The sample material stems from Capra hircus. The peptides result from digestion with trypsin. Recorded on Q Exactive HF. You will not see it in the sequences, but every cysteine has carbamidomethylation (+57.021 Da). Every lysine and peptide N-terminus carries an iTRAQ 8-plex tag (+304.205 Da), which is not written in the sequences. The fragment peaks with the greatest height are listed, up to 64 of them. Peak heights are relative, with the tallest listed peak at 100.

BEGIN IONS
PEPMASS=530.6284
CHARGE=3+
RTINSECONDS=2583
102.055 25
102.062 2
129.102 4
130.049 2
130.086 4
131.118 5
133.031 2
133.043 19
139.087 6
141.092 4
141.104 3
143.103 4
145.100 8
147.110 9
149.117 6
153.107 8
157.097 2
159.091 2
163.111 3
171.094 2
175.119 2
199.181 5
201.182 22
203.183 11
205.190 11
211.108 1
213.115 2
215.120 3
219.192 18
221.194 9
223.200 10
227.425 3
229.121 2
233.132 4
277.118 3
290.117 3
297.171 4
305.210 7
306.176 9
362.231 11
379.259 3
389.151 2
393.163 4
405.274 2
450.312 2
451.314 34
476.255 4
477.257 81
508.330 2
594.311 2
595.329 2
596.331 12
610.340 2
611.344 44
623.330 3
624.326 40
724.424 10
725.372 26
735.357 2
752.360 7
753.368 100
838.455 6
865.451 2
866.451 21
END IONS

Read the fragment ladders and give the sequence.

A precursor at m/z 530.6284 with charge 3+ means a neutral mass of 1588.863 Da.

Stepping through the y ions from the C-terminus, beginning from water plus a proton (19.018):
y1 451.314: +432.296 = K(+304.21)
y2 611.344: +160.030 = C(+57.02)
y3 724.424: +113.080 = L/I
From the final y ion to the whole peptide (MH+): 865.45 = a gap that this step does not resolve

For the b series, read from the N-terminus and start from a proton (1.007):
b1 362.231: +361.224 = G with the terminal +304.21
b2 477.257: +115.026 = D
b3 624.326: +147.069 = F
b4 753.368: +129.042 = E
b5 866.451: +113.083 = L/I
Whole peptide (MH+, less water) minus the last b ion: 705.41 = a gap that this step does not resolve

The peptide in the match is GDFELLCK, at 1588.874 Da by calculation. Caveat: nothing in these steps tells L from I.

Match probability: 0.99
Assigned peaks: 102.055 = imm(E); 133.043 = imm(C(cam)); 277.118 = int. FE; 305.210 = whole tag; 306.176 = y2++; 362.231 = b1+; 451.314 = y1+; 477.257 = b2+; 594.311 = y2-NH3+; 596.331 = a3+; 611.344 = y2+; 624.326 = b3+; 724.424 = y3+; 725.372 = a4+; 735.357 = b4-H2O+; 753.368 = b4+; 838.455 = a5+; 866.451 = b5+